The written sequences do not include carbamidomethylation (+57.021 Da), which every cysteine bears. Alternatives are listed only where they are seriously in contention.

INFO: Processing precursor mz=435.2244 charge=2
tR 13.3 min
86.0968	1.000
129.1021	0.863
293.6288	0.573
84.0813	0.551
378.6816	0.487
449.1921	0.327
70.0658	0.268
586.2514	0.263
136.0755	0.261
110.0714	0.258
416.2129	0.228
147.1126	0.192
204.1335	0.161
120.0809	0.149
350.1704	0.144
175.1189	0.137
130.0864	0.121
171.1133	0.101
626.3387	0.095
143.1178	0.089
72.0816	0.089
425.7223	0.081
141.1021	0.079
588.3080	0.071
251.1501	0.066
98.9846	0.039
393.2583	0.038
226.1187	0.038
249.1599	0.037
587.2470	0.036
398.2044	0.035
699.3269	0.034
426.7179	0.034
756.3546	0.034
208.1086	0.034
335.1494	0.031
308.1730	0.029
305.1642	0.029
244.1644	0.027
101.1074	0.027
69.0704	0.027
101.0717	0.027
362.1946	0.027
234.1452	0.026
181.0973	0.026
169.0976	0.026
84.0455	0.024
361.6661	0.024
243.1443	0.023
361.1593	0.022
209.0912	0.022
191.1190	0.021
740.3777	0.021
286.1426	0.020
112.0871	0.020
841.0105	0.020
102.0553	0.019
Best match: IGLHNCR (prob. 0.98)
Calculated monoisotopic mass: 868.4338 Da
Precursor error: +0.6 ppm
Explained intensity: 47%
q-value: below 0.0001
Precursor neutral mass: 868.434 Da
Order not shown by the fragments: none
Labelled peaks: {"y1": 175.12, "y2": 335.15, "y3": 449.19, "y4": 586.25, "y4(2+)": 293.63, "y5(2+)": 350.17, "y6": 756.35, "y6(2+)": 378.68, "b2": 171.11, "a2": 143.12, "LH internal": 251.15, "GLH internal": 308.17, "immonium L/I": 86.10, "immonium H": 110.07, "immonium R-NH3": 112.09}

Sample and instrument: The sample was sourced from Nasonia vitripennis. For digestion, trypsin was used. Analysis was carried out on Q Exactive HF.